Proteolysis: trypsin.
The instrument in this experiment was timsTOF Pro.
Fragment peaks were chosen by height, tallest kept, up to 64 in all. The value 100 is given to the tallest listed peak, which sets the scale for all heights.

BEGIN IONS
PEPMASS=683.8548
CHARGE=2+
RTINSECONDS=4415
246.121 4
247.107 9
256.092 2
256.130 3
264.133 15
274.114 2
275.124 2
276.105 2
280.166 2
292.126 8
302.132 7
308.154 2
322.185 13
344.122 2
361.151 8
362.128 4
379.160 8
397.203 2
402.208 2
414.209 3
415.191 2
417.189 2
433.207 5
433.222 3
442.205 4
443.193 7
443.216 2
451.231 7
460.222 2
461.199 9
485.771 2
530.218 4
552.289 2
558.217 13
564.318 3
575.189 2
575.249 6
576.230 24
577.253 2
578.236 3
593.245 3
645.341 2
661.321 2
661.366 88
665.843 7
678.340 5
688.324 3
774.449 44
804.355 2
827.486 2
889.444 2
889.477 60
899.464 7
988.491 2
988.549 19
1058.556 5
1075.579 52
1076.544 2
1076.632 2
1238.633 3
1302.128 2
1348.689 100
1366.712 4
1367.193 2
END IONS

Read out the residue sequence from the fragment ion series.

Converting the precursor at m/z 683.8548 (2+) to neutral mass gives 1365.695 Da.

From a start of water plus a proton (19.018), the y ions read from the C-terminal end:
y2 322.185: +303.167 = a gap that could be F + R
y3 451.231: +129.046 = E
y4 564.318: +113.087 = L/I
y5 661.366: +97.048 = P
y6 774.449: +113.083 = L/I
y7 889.477: +115.028 = D
y8 988.549: +99.072 = V
y9 1075.579: +87.030 = S
y10 1238.633: +163.054 = Y
Remainder from the last y ion to MH+: 128.07 = Q

From a start of one proton (1.007), the b ions read from the N-terminal end:
b2 292.126: +291.119 = a gap that could be Q + Y
b3 379.160: +87.034 = S
b5 593.245: +214.085 = a gap that could be D + V

Together the steps give QYSVDLPLE[gap 303.167], with each open stretch written as its mass. Mass does not tell L from I, so L stands for either.

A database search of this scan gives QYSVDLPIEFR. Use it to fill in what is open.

303.167 Da is FR, whose residues add up to 303.170.
Its calculated mass is 1365.693 Da, and the precursor gives 1365.695.

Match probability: 0.99
Peak identities: 264.133 is a_2, 274.114 is b_2-H2O, 292.126 is b_2, 302.132 is int SVD, 322.185 is y_2, 361.151 is b_3-H2O, 362.128 is b_3-NH3, 379.160 is b_3, 433.222 is y_3-H2O, 451.231 is y_3, 460.222 is b_4-H2O, 461.199 is b_4-NH3, 485.771 is y_8-H2O 2+, 564.318 is y_4, 575.249 is b_5-H2O, 576.230 is b_5-NH3, 593.245 is b_5, 661.366 is y_5, 688.324 is b_6-H2O, 774.449 is y_6, 889.477 is y_7, 899.464 is b_8-NH3, 988.549 is y_8, 1058.556 is y_9-NH3, 1075.579 is y_9, 1238.633 is y_10